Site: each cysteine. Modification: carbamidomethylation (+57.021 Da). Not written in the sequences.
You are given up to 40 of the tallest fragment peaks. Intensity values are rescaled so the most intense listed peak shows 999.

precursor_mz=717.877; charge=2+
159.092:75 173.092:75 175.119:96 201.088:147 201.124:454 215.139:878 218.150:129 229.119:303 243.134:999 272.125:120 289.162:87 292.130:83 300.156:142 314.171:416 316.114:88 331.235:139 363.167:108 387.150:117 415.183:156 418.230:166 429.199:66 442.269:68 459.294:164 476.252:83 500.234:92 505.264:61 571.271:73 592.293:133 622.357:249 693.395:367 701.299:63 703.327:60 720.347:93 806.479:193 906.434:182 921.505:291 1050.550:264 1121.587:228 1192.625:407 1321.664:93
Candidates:
1. IEAAEDIAYQLAK | high, 99%
Modifications: none
Theoretical neutral mass: 1433.7402 Da
Intensity explained: 78%
Cleavages seen: 11 of 12
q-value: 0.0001
Protein's organism: Bombyx mori
Measured neutral mass: 1433.739 Da
Stretches of unproven order: A12-K13
Ions assigned: y2 (218.150), y3 (331.235), y4 (459.294), y5 (622.357), y6 (693.395), y7 (806.479), y8 (921.505), y9 (1050.550), y10 (1121.587), y11 (1192.625), y12 (1321.664), b2 (243.134), b3 (314.171), y2-NH3 (201.124), y4-NH3 (442.269), a2 (215.139), int EA-CO (173.092), int EA (201.088), int EAA (272.125), int YQ (292.130), int AED (316.114), int AYQ (363.167), int AAED (387.150), int AEDI (429.199), int IAYQ (476.252)
Probable second peptide in the scan: DLADIWQSSPSSK/2 at m/z 717.35, with b2 (229.119), b3 (300.156), b4 (415.183), y4 (418.230), y5 (505.264), y6 (592.293), y8 (906.434)

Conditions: The material is from Bombyx mori. Sample conditions: material: whole animal; time: egg, freshly laid (white); stage: egg. Proteins were subjected to digestion with trypsin. For these measurements the instrument was Orbitrap Exploris 480 and fragmentation was done by HCD.